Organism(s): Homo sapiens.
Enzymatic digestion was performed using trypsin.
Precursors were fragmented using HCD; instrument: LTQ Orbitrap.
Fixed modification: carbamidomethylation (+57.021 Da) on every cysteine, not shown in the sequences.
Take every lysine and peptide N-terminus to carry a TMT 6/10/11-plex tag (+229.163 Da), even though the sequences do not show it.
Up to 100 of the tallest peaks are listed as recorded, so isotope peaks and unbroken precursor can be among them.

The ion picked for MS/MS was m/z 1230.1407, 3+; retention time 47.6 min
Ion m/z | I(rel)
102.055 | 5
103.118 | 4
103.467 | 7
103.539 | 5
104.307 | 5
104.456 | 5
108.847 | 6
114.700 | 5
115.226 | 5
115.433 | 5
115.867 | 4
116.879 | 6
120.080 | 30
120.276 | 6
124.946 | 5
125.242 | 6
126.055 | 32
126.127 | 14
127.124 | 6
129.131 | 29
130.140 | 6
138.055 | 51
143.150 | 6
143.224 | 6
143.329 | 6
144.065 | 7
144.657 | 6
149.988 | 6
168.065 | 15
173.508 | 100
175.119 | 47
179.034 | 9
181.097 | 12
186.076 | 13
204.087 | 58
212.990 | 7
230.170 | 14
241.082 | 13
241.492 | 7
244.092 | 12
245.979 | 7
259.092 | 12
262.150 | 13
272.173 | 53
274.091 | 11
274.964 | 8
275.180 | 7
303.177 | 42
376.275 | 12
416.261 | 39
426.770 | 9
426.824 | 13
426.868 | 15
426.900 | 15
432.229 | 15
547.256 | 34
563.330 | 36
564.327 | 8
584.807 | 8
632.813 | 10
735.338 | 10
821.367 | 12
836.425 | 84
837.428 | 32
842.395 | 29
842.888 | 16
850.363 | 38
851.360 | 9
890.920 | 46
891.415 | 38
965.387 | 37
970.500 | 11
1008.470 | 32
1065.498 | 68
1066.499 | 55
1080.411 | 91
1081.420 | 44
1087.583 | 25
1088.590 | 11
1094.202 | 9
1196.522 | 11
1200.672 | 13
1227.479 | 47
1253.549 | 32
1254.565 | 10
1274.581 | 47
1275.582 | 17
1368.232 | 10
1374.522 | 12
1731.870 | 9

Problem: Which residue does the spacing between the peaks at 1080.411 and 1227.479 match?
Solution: A gap of 147.068 fits phenylalanine (F), residue mass 147.068.

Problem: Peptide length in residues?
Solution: Its length is 33 residues.

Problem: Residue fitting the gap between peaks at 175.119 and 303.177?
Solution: The gap amounts to 128.058; the matching residue is glutamine (Q) at residue mass 128.059.

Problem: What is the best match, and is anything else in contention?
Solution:
* SDDTSDDDFM[Oxidation]EEGGEEDGGSDGMGGDGSEFLQR (confidence 99%)

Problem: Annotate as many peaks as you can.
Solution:
* 1080.411 = b8
* 836.425 = y7
* 1065.498 = y10
* 1066.499 = y10 13C
* 175.119 = y1
* 1227.479 = b9
* 1081.420 = b8 13C
* 303.177 = y2
* 416.261 = y3
* 850.363 = b6
* 965.387 = b7
* 563.330 = y4
* 547.256 = b3
* 837.428 = y7 13C
* 1253.549 = y12
* 1008.470 = y9
* 120.080 = imm. F
* 129.131 = reporter ion
* 432.229 = b2
* 230.170 = cleaved tag
* 126.127 = reporter ion
* 241.082 = internal EE-H2O
* 244.092 = internal EGG
* 1374.522 = b10
* 259.092 = internal EE
* 1196.522 = y11
* 735.338 = b5
* 851.360 = b6 13C
* 130.140 = reporter ion
* 127.124 = reporter ion
* 102.055 = imm. E

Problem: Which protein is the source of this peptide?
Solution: Protein HEXIM1 (HEXIM1, O94992), residues 233 to 265.

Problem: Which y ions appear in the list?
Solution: y1, y2, y3, y4, y7, y9, y10, y11 and y12.